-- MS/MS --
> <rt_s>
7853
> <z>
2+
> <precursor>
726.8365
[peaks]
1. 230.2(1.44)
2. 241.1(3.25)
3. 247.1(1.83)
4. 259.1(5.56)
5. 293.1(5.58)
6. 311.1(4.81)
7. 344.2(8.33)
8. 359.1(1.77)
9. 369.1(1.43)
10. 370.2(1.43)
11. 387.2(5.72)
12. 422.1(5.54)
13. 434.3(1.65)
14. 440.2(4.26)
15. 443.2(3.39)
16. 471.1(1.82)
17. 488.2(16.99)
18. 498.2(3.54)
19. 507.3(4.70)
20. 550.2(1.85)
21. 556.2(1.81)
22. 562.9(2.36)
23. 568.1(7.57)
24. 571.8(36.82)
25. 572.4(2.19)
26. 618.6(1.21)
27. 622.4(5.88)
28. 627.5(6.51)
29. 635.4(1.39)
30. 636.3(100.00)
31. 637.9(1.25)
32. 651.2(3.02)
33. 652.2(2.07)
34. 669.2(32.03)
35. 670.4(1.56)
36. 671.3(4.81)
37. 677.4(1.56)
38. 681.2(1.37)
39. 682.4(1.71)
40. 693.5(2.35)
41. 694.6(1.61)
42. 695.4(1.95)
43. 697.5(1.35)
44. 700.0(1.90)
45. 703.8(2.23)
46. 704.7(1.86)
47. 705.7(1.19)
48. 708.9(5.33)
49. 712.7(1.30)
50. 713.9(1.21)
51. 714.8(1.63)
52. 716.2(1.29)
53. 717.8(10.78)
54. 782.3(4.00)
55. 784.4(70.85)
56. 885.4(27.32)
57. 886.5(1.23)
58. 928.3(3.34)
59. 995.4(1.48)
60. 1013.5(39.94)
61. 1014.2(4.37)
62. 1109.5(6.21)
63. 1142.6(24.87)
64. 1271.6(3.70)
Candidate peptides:
1. [+229.1629]-NPDDITQEEY: high
Mods: a TMT 6/10/11-plex tag on the N-terminus
Calculated monoisotopic mass: 1451.6619 Da
Backbone bonds with an ion: 7 of 9
Peptide ends: one end was not made by the enzyme
Residues the ladder does not order: P2-D4
Explained peaks: 293.1 (y2-H2O), 311.1 (y2), 344.2 (b1), 422.1 (y3-H2O), 440.2 (y3), 568.1 (y4), 651.2 (y5-H2O), 669.2 (y5), 670.4 (y5 M+1), 671.3 (b4), 717.8 (parent-H2O++), 782.3 (y6), 784.4 (b5), 885.4 (b6), 886.5 (b6 M+1), 1013.5 (b7), 1109.5 (y9), 1142.6 (b8), 1271.6 (b9)

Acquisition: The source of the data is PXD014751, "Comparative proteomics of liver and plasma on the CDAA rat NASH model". The sample derives from Rattus norvegicus. Protease for the digest: trypsin. The instrument in this experiment was Orbitrap Fusion Lumos; ions were fragmented by CID. MS2 resolution: low (0.5 m/z tolerance).